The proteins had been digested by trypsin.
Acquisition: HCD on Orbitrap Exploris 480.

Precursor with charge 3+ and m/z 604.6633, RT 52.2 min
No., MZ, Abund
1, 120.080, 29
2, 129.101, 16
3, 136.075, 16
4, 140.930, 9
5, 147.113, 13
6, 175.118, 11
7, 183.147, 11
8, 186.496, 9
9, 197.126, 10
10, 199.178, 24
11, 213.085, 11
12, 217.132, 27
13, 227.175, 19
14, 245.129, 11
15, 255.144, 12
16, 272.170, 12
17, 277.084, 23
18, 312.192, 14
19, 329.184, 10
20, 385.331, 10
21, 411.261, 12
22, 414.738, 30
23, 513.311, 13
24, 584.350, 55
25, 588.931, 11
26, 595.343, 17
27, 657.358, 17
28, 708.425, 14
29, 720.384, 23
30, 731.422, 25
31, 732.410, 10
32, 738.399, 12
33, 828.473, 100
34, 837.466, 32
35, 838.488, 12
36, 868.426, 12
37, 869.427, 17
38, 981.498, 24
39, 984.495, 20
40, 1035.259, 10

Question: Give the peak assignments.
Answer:
175.118 → y_1 +R
272.170 → y_2 +P
513.311 → y_4 +QI
584.350 → y_5 +A
731.422 → y_6 +F
828.473 → y_7 +P
414.738 → y_7(2+)
197.126 → b_2 +VP
411.261 → b_4 +IT
595.343 → b_6 +PS
708.425 → b_7 +I
837.466 → b_8 +E
984.495 → b_9 +M(ox)
255.144 → y_2-NH3
217.132 → int PF-CO
245.129 → int PF
277.084 → int EM(ox)
312.192 → int PIT
120.080 → imm F

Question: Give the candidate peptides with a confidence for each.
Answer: VPITPSIEM(ox)PFAQIPR (prob. 0.99)